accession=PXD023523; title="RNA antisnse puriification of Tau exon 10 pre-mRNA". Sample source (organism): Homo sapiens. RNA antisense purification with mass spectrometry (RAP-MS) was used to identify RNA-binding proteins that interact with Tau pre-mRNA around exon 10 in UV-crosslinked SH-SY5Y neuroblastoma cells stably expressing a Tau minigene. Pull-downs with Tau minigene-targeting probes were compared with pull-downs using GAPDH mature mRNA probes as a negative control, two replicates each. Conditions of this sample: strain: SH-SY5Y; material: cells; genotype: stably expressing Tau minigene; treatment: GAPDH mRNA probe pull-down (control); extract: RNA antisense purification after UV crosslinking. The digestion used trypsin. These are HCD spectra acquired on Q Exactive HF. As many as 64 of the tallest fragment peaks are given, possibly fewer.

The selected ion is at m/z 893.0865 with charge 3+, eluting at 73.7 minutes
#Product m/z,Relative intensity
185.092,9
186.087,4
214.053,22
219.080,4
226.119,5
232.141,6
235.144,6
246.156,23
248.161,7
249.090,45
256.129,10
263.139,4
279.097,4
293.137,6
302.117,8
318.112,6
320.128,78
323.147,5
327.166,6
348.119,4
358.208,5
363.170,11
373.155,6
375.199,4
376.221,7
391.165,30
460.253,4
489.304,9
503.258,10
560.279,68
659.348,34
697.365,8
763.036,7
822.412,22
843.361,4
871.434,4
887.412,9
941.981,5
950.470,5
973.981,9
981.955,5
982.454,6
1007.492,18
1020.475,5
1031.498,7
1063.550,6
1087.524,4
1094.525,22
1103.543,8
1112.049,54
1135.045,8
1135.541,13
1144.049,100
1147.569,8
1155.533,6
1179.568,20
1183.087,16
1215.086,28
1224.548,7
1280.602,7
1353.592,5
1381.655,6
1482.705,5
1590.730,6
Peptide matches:
1. TM[Oxidation]AAPQDSLRPGEEDEGM[Oxidation]QLLQTK (very likely)
PTMs: oxidation on M2 and oxidation on M18
Chemical formula: C109H181N31O43S2
Precursor mass error: +0.2 ppm
Organism: Homo sapiens
Residues the ladder does not order: T1-M2, P5-Q6, S8-R10, P11-D15, E16-L20, T23-K24
Peak annotations: 185.092: b2-CH4SO, 219.080: internal M[Oxidation]A, 226.119: internal PQ, 248.161: y2, 249.090: b2, 256.129: b3-CH4SO, 302.117: b3-H2O, 320.128: b3, 327.166: b4-CH4SO, 358.208: y3-H2O, 363.170: a4, 373.155: b4-H2O, 376.221: y3, 391.165: b4, 489.304: y4, 697.365: internal PQDSLR, 887.412: precursor-NH3^3, 941.981: y17-CH4SO^2, 973.981: y17^2, 1031.498: y18^2, 1063.550: y9, 1087.524: b10, 1112.049: y20-CH4SO^2, 1135.045: y20-H2O^2, 1135.541: y20-NH3^2, 1144.049: y20^2, 1147.569: y21-CH4SO^2, 1179.568: y21^2, 1183.087: y22-CH4SO^2, 1215.086: y22^2, 1590.730: y14